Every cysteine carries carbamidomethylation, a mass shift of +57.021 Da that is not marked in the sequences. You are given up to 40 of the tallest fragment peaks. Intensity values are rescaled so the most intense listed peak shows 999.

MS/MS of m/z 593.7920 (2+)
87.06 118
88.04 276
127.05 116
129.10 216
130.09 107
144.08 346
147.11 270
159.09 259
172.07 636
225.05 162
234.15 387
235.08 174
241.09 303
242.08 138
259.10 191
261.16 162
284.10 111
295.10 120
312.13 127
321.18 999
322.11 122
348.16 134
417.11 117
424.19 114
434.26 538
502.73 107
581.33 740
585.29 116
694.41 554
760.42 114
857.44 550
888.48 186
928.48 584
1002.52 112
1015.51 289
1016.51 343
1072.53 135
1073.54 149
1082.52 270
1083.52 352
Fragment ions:
y1	147.11
y2	234.15
y3	321.18
y4	434.26
y5	581.33
y6	694.41
y7	857.44
y8	928.48
y9	1015.51
y10	1072.53
b2	172.07
b3	259.10
y1-H2O	129.10
y1-NH3	130.09
b3-H2O	241.09
b3-NH3	242.08
b4-H2O	312.13
a1	87.06
a2	144.08
internal-AM[+31.9898]	235.08
internal-LF	261.16
internal-SAM[+31.9898]	322.11
internal-AM[+31.9898]L	348.16
internal-M[+31.9898]LF	424.19
y9 isotope	1016.51
y10 isotope	1073.54
Ranking: {"NGSAM[+31.9898]LFLSSK": "90%"}
Elemental formula: C50H83N13O18S; Precursor mass error: -0.4 ppm; Matched intensity: 78%; Cleavages seen: 10 of 10; Observed mass: 1185.569 Da; Stretches of unproven order: none

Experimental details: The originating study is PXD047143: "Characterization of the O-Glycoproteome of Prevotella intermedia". Taxonomy: Prevotella intermedia ATCC 25611 = DSM 20706. Sample details: strain: ATCC 25611. enzyme=trypsin. The spectra were recorded on Orbitrap Fusion Lumos.